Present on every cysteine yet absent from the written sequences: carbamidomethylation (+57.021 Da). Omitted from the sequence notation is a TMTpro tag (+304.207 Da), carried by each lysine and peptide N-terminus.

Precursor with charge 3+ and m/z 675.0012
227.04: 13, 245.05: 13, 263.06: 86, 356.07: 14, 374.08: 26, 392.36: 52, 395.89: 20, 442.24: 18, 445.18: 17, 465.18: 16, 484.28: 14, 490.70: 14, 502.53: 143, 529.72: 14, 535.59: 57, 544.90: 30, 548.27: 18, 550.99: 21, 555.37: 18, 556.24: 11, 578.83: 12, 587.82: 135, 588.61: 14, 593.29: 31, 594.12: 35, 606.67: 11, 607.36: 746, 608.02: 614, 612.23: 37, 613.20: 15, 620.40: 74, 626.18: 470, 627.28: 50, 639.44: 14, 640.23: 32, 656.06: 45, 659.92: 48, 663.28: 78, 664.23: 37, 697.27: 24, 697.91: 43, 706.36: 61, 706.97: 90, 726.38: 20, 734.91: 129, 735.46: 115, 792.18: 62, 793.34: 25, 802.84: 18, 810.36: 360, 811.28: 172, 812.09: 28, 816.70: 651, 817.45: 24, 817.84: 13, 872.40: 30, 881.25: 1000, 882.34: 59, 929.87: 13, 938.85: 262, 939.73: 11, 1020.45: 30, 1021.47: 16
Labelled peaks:
| m/z | ion |
|---|---|
| 263.06 | y2 +DE |
| 392.36 | y3 +E |
| 612.23 | y5 +GY |
| 810.36 | y7 +PT |
| 1020.45 | y9 +PL |
| 502.53 | b6++ |
| 550.99 | b7++ +P |
| 607.36 | b8++ +L |
| 656.06 | b9++ +P |
| 706.36 | b10++ +T |
| 816.70 | b12++ +GY |
| 881.25 | b13++ +E |
| 587.82 | b13+++ |
| 938.85 | b14++ +D |
| 626.18 | b14+++ |
| 374.08 | y3-H2O |
| 613.20 | y5 13C |
| 811.28 | y7 13C |
| 1021.47 | y9 13C |
Top candidate: HNPHVNPLPTGYEDE
Confidence: 99%
Mods: only the fixed ones
Calculated monoisotopic mass: 2021.9768 Da
Precursor mass error: +2.5 ppm
Share of listed intensity explained: 68%
Backbone bonds with an ion: 8 of 14
Protein: Cytochrome c oxidase subunit 6A1, mitochondrial (Cox6a1, P43024)
Location: 97-111
Termini: one end was not made by the enzyme
Order taken from the database: H1-N6, G11-Y12

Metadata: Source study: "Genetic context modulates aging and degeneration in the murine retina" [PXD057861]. In terms of species, the sample is from Mus musculus. Recorded for this sample: material: retina; mixed conditions: nine mouse strains at 4, 12 and 18 months, both sexes, plus pooled carrier channel. Peptides were generated by digestion with trypsin. The instrument in this experiment was Orbitrap Eclipse; ions were fragmented by CID. Fragments were measured at unit resolution, so match them within 0.5 m/z.